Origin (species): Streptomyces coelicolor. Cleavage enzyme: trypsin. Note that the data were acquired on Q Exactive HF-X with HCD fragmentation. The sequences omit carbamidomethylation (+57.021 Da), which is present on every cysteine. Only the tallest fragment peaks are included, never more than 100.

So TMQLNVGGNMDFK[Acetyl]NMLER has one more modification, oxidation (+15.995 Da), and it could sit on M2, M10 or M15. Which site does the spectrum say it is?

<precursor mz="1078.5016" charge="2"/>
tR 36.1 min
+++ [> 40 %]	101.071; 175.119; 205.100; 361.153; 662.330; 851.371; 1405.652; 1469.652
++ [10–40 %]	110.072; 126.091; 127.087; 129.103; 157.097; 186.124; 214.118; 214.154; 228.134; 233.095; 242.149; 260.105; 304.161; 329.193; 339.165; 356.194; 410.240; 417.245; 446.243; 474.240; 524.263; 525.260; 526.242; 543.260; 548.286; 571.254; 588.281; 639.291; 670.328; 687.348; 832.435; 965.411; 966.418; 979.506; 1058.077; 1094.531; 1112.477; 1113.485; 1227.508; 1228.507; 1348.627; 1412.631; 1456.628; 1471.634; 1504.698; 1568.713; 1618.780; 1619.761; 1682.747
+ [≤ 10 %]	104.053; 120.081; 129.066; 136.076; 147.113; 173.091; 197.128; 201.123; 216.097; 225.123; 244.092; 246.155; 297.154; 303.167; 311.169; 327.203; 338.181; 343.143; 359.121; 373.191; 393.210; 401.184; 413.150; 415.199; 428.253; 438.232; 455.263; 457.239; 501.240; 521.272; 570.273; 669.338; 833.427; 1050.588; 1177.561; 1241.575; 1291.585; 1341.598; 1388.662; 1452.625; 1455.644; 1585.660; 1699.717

The modified site is M10, giving TMQLNVGGNM[Oxidation]DFK[Acetyl]NMLER. Compatible with y5 at 662.330, y6 at 832.435 and y7 at 979.506: M10. Not compatible: M15. The site that agrees with b2 at 233.095, b3 at 361.153 and y12 at 1469.652 is M10 and not M2.

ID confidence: 99%
Matched peaks:
- y1 +R, 175.119
- y2 +E, 304.161
- y3 +L, 417.245
- y4 +M, 548.286
- y5 +N, 662.330
- y6 +K[Acetyl], 832.435
- y7 +F, 979.506
- y8 +D, 1094.531
- y9 +M[Oxidation], 1241.575
- y11 +GN, 1412.631
- y12 +G, 1469.652
- y13 +V, 1568.713
- y14 +N, 1682.747
- b2 +TM, 233.095
- b3 +Q, 361.153
- b4 +L, 474.240
- b5 +N, 588.281
- b6 +V, 687.348
- y9-CH4SO, 1177.561
- y11-CH4SO, 1348.627
- y12-CH4SO, 1405.652
- y12-NH3, 1452.625
- b3-H2O, 343.143
- b5-H2O, 570.273
- b5-NH3, 571.254
- b6-H2O, 669.338
- b6-NH3, 670.328
- a2, 205.100
- a4, 446.243
- internal VG-CO, 129.103
- internal VG, 157.097
- internal NV-CO, 186.124
- internal NV, 214.118
- internal QL-CO, 214.154
- internal LN, 228.134
- internal QL, 242.149
- internal MQ, 260.105
- internal LNV, 327.203
- internal QLN, 356.194
- internal MQL, 373.191
- internal QLNV, 455.263
- Q immonium, 101.071
- M immonium, 104.053
- F immonium, 120.081
- K(ac)-NH3 immonium, 126.091